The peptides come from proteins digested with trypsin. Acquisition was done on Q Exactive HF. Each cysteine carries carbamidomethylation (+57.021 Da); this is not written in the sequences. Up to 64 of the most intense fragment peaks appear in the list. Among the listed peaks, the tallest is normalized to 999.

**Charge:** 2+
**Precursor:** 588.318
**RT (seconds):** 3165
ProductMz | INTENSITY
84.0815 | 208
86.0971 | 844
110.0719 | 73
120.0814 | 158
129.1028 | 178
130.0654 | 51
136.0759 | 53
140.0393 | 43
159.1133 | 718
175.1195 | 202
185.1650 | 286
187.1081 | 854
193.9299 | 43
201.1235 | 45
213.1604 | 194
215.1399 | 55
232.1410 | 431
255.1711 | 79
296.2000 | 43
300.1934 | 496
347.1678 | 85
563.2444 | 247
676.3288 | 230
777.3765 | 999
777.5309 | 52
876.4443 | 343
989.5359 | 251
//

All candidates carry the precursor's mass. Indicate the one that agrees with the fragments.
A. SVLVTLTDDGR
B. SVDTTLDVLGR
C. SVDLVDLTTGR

A, sequence SVLVTLTDDGR.

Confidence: very high, 99%
Peak assignments:
m/z 175.12: y1+ +R
m/z 232.14: y2+ +G
m/z 347.17: y3+ +D
m/z 563.24: y5+ +TD
m/z 676.33: y6+ +L
m/z 777.38: y7+ +T
m/z 876.44: y8+ +V
m/z 989.54: y9+ +L
m/z 187.11: b2+ +SV
m/z 300.19: b3+ +L
m/z 159.11: a2+
m/z 185.17: internal-VL-CO
m/z 201.12: internal-VT
m/z 213.16: internal-VL
m/z 215.14: internal-TL
m/z 86.10: immonium L/I